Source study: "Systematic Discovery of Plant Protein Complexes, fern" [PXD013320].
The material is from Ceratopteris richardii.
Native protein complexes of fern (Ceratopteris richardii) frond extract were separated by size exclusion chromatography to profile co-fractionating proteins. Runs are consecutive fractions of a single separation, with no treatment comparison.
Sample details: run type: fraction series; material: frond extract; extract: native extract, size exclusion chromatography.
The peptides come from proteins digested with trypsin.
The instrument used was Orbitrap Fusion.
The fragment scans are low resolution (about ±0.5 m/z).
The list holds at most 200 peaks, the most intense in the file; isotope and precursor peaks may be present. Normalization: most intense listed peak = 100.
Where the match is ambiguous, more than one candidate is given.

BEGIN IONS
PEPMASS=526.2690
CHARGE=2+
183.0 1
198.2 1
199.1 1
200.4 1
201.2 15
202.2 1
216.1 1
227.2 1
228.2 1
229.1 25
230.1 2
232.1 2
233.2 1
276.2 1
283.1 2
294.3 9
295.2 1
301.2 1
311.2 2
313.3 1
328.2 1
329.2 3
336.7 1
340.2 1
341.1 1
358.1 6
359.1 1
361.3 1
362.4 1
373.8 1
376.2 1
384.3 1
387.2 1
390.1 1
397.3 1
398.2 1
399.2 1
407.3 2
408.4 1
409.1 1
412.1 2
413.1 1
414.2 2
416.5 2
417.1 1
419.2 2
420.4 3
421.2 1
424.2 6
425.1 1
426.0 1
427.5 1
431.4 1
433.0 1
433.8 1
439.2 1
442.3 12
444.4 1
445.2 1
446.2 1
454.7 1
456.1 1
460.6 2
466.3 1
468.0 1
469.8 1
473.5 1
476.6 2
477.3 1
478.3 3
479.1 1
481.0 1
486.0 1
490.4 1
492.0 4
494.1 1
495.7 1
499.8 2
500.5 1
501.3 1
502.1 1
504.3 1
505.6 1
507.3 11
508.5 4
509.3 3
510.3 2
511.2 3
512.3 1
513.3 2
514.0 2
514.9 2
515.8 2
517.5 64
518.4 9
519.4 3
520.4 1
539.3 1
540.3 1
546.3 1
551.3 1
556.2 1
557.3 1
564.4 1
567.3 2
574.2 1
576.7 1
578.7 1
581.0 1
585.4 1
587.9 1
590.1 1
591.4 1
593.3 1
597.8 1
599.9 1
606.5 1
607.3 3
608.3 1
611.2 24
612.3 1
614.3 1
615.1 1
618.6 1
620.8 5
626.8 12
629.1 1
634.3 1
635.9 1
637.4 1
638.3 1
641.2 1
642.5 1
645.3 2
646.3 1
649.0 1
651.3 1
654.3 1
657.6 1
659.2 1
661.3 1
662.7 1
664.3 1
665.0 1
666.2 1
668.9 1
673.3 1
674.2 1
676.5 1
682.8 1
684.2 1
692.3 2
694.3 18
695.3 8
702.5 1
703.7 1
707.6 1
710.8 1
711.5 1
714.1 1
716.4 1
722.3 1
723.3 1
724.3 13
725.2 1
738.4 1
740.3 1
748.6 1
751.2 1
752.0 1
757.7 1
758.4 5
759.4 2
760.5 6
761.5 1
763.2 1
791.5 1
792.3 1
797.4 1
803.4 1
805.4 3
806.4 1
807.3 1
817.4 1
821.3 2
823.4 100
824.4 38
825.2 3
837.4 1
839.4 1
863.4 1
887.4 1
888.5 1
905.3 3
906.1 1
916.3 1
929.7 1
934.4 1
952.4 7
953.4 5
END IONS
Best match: VEESEAIFK, 99%
PTMs: none
Monoisotopic mass: 1050.5233 Da
Precursor mass error: +0.1 ppm
Share of listed intensity explained: 56%
Cleavages seen: 8 of 8
Taxon: Ceratopteris richardii
Ion assignments: 201.2 a2, 229.1 b2, 294.3 y2, 358.1 b3, 359.1 b3 isotope, 407.3 y3, 408.4 y3 isotope, 476.6 y8++, 478.3 y4, 479.1 y4 isotope, 517.5 precursor-H2O++, 607.3 y5, 608.3 y5 isotope, 694.3 y6, 695.3 y6 isotope, 758.4 b7, 759.4 b7 isotope, 805.4 y7-H2O, 806.4 y7-H2O isotope, 823.4 y7, 824.4 y7 isotope, 905.3 b8, 906.1 b8 isotope, 952.4 y8, 953.4 y8 isotope